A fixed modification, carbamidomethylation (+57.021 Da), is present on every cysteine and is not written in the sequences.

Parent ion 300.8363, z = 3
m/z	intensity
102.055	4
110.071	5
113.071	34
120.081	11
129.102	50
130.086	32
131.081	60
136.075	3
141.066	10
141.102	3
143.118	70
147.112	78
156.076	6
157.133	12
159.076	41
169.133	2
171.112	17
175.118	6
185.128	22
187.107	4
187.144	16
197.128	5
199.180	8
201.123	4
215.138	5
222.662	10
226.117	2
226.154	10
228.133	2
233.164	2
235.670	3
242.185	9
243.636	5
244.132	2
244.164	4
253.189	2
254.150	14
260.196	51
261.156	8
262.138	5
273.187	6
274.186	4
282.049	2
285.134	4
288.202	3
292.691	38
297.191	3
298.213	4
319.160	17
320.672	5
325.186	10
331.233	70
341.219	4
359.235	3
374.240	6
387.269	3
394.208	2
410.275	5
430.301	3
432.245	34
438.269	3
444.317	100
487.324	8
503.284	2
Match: IFHNELK (75%) / something unlisted (25%)
Fragment assignments:
147.112 → y1
260.196 → y2
503.284 → y4
320.672 → y5^2+
394.208 → y6^2+
261.156 → b2
129.102 → y1-18
130.086 → y1-17
242.185 → y2-18
243.636 → y4-17^2+
233.164 → a2
102.055 → imm. E
110.071 → imm. H
120.081 → imm. F

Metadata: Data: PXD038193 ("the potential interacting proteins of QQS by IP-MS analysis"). Taxonomy: Arabidopsis thaliana. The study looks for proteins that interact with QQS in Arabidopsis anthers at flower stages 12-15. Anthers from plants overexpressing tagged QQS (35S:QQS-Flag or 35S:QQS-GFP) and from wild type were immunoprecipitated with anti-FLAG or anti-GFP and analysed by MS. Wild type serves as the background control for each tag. Recorded for this sample: material: anthers; time: flower stage 12-15; genotype: QQS overexpression (35S:QQS-Flag); extract: anti-FLAG immunoprecipitation. Proteins were proteolysed with trypsin. Instrument: LTQ (fragmentation by HCD).